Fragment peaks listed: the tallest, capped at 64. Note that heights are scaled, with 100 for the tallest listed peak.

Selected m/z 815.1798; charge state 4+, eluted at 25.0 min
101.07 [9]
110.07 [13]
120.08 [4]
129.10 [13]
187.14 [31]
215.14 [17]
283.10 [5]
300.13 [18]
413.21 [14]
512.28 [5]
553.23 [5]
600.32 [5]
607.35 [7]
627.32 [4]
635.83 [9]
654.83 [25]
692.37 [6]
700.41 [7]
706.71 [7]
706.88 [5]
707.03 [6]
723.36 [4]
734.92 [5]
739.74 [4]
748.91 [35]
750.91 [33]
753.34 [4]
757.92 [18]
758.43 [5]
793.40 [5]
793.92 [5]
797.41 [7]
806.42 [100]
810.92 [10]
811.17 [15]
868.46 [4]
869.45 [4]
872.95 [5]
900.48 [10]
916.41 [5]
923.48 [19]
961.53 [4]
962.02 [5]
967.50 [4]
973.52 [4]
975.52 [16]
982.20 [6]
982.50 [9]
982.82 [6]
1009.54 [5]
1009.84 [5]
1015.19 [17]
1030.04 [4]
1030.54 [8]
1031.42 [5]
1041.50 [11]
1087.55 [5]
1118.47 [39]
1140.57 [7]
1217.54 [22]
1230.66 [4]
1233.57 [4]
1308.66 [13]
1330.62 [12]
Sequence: TLVESRVDGKNNVTVTVHPAVGDFDGFQKK
Certainty: strong, 90%
PTMs: none
Elemental formula: C143H229N41O46
Error: +1.9 ppm
Share of listed intensity explained: 39%
Species: Akkermansia muciniphila
Residues the ladder does not order: T1-L2, V3-D8, G9-N11, N12-V13, V15-V17, P19-A20, G22-D23, F24-D25, G26-K30
Ion assignments:
607.35,y5
869.45,y7
1041.50,y9
1140.57,y10
1308.66,y12
654.83,y12(2+)
723.36,y13(2+)
872.95,y16(2+)
923.48,y17(2+)
1030.04,y19(2+)
1015.19,y28(3+)
215.14,b2
900.48,b8
600.32,b11(2+)
706.88,b13(2+)
975.52,b18(2+)
706.71,b20(3+)
739.74,b21(3+)
129.10,y1-H2O
187.14,a2
810.92,precursor-NH3(4+)
101.07,Q immonium
110.07,H immonium
120.08,F immonium
811.17,precursor-NH3(4+) M+1
1030.54,y19(2+) M+1

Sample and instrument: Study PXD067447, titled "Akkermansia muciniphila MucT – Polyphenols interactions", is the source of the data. Source species: Akkermansia muciniphila ATCC BAA-835. Conditions of this sample: strain: MucT (ATCC BAA-835); material: cells; medium: basal medium; treatment: vehicle control; time: 21 h. Proteins were digested with trypsin. The spectra come from Orbitrap Exploris 480, and fragmentation was by HCD.